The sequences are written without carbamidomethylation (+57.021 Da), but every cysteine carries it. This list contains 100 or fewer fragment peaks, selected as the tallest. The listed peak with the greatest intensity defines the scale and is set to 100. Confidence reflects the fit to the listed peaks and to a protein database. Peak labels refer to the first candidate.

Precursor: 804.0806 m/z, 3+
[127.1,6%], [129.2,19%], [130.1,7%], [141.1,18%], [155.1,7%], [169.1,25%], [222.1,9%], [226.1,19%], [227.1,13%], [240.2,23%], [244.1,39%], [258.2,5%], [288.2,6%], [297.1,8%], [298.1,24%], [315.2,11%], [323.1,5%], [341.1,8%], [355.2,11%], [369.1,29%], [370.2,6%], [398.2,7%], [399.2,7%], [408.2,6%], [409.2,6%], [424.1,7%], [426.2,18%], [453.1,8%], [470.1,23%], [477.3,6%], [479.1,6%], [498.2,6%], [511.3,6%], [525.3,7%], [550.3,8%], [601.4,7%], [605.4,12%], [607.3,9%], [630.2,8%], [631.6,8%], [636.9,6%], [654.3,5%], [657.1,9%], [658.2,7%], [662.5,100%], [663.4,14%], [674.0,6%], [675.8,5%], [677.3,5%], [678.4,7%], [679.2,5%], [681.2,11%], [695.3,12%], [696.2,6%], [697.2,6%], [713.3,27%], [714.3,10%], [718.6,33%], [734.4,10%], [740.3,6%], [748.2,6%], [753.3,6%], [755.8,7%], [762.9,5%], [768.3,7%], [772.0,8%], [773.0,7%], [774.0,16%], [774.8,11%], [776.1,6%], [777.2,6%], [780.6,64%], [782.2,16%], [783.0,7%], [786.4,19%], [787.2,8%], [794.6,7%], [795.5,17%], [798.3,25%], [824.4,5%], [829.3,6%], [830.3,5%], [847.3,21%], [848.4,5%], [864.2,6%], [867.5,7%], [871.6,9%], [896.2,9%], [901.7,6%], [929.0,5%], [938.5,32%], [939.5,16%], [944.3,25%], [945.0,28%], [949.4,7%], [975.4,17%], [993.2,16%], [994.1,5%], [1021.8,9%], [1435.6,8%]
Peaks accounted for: 141.1: a2, 169.1: b2, 222.1: b3-H2O, 226.1: y2-H2O, 240.2: b3, 244.1: y2, 258.2: y5^2, 297.1: y3-H2O, 298.1: y3-NH3, 315.2: y3, 341.1: a4, 369.1: b4, 370.2: b4+i, 408.2: b5-H2O, 426.2: b5, 498.2: y5-NH3, 601.4: b13^2, 605.4: y12^2, 636.9: b14^2, 662.5: y20^3, 677.3: b8, 681.2: y21^3, 695.3: y7-H2O, 696.2: y7-H2O+i, 713.3: y7, 714.3: y7+i, 718.6: y14^2, 734.4: b9, 780.6: y24^3, 782.2: y15^2, 798.3: precursor-H2O^3, 824.4: y8-NH3, 847.3: b10, 848.4: b10+i, 867.5: y17^2, 896.2: y18^2, 938.5: y9, 939.5: y9+i, 944.3: y19^2, 975.4: b11, 993.2: y20^2, 1021.8: y21^2, 1435.6: y14
Top candidate: APAEGPPGGIQPEAAEPKPTAEAPK (prob. 0.99)
Modified residues: none | Chemical formula: C106H168N28O36 | Calculated monoisotopic mass: 2409.2176 Da | Explained intensity: 62% | Bond coverage: 18 of 24 | Specificity: one end was not made by the enzyme

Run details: Protein digestion was performed with trypsin. Spectra were acquired by HCD fragmentation. Fragment m/z values are accurate only to about 0.5.